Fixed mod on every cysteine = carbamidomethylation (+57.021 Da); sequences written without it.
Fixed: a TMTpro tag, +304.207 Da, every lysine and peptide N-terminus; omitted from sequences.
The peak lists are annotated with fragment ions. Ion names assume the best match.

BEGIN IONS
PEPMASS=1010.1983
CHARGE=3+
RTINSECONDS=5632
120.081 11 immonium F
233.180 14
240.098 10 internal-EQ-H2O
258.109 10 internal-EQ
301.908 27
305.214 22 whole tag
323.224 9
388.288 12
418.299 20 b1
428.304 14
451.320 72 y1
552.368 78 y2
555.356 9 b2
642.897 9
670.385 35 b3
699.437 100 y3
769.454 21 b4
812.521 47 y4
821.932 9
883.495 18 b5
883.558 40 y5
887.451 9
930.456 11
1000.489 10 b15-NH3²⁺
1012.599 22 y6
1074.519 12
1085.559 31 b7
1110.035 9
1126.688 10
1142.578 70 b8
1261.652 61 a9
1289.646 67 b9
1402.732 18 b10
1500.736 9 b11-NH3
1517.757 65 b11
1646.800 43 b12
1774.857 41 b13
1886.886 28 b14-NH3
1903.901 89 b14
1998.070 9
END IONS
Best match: LHDVNSDGFLDEQELEALFTK [confident, 99%]
Mods: only the fixed ones
Monoisotopic mass: 3027.5686 Da
Precursor error: +1.5 ppm
Precursor neutral mass: 3027.573 Da
Order not fixed by the main ion series: S6-D7

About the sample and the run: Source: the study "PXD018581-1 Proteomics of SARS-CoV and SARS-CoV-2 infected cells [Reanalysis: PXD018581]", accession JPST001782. Sample details: organism: Homo sapiens; strain: H1299; material: cells. Proteins were subjected to digestion with trypsin. Data were collected on Q Exactive HF-X.